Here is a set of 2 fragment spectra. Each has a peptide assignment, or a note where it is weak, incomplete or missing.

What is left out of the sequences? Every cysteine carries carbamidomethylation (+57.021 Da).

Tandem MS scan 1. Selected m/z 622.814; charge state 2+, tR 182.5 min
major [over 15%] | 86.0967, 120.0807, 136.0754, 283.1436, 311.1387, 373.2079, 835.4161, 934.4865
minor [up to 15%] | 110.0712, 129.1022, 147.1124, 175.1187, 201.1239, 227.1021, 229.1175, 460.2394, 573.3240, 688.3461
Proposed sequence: FYVFDLSPEK
Estimated confidence: almost certain
Elemental formula: C61H85N11O17 | From protein: Poly(3-hydroxyalkanoate) polymerase 1 (phaA, Q88D25) | Position in protein: 228-237
Peak assignments: 86.0967: immonium L/I; 120.0807: immonium F; 129.1022: y1-18; 136.0754: immonium Y; 147.1124: y1; 201.1239: int LS; 227.1021: int PE; 229.1175: int DL; 283.1436: a2; 311.1387: b2; 373.2079: y3; 460.2394: y4; 573.3240: y5; 688.3461: y6; 835.4161: y7; 934.4865: y8

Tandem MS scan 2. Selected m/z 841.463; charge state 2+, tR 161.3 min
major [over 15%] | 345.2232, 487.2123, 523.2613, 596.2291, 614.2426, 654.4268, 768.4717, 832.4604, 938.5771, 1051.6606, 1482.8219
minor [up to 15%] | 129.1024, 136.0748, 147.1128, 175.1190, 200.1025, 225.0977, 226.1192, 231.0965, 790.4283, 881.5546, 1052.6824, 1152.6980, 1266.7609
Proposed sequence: QASENTLGLNPVIGIR
Estimated confidence: more likely than not
Not ruled out: QASENTLGLNPVIGLR [less likely]
I/L variants: identical fragment masses.
Peak assignments for the first candidate: 175.1190: y1; 200.1025: b2; 345.2232: y3; 614.2426: b6-17; 654.4268: y6; 768.4717: y7; 832.4604: prec-18^2; 881.5546: y8; 938.5771: y9; 1051.6606: y10; 1152.6980: y11; 1266.7609: y12; 1482.8219: y14

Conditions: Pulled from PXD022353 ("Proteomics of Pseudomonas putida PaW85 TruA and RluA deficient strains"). Organism(s): Pseudomonas putida KT2440. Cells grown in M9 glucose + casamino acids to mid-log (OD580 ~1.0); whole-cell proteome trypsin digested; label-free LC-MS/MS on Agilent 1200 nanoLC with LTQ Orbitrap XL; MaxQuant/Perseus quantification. Conditions of this sample: strain: PaW85 (KT2440 isogenic); material: whole cells; genotype: rluA deletion; medium: M9 glucose + casamino acids; time: mid-log phase. Peptides were generated by digestion with trypsin. Instrument of acquisition: LTQ Orbitrap XL.